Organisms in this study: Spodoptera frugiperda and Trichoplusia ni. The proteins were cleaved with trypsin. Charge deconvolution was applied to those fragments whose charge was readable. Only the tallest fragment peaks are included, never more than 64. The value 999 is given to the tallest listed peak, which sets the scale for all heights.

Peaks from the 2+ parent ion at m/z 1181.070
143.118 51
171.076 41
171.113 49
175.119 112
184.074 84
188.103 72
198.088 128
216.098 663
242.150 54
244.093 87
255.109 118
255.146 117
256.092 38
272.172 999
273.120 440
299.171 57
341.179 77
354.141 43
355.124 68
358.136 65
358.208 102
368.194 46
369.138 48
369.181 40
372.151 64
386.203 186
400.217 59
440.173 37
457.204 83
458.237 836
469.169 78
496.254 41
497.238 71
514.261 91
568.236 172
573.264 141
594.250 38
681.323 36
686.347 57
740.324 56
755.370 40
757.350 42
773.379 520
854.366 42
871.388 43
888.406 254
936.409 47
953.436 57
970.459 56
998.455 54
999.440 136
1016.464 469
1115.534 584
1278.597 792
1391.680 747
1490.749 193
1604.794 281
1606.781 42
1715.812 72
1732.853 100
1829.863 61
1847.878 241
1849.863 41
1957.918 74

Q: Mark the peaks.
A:
| m/z | ion |
|---|---|
| 143.118 | internal GL-CO |
| 171.113 | internal GL |
| 175.119 | y1 |
| 188.103 | a2 |
| 198.088 | b2-H2O |
| 216.098 | b2 |
| 242.150 | internal LQ |
| 244.093 | internal QN[+0.9840] |
| 255.109 | b3-H2O |
| 255.146 | y2-NH3 |
| 256.092 | b3-NH3 |
| 272.172 | y2 |
| 273.120 | b3 |
| 299.171 | internal GLQ |
| 358.136 | internal N[+0.9840]QN |
| 358.208 | a4 |
| 368.194 | b4-H2O |
| 369.181 | b4-NH3 |
| 372.151 | internal QN[+0.9840]Q |
| 386.203 | b4 |
| 400.217 | internal TGLQ |
| 457.204 | internal N[+0.9840]QNV |
| 458.237 | y4 |
| 496.254 | b5-H2O |
| 497.238 | b5-NH3 |
| 514.261 | b5 |
| 573.264 | y5 |
| 686.347 | y6 |
| 740.324 | b7-NH3 |
| 755.370 | y7-H2O |
| 757.350 | b7 |
| 773.379 | y7 |
| 854.366 | b8-NH3 |
| 871.388 | b8 |
| 888.406 | y8 |
| 953.436 | b9-NH3 |
| 970.459 | b9 |
| 998.455 | y9-H2O |
| 999.440 | y9-NH3 |
| 1016.464 | y9 |
| 1115.534 | y10 |
| 1278.597 | y11 |
| 1391.680 | y12 |
| 1490.749 | y13 |
| 1604.794 | y14 |
| 1715.812 | y15-NH3 |
| 1732.853 | y15 |
| 1829.863 | y16-H2O |
| 1847.878 | y16 |
| 1957.918 | y17-H2O |

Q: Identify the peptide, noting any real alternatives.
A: {"NTGLQN[+0.9840]QNVLYVQDSLDGEPR": "near certain"}

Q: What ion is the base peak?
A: m/z 272.172 = y2; the last 2 residues (PR), charge 1+.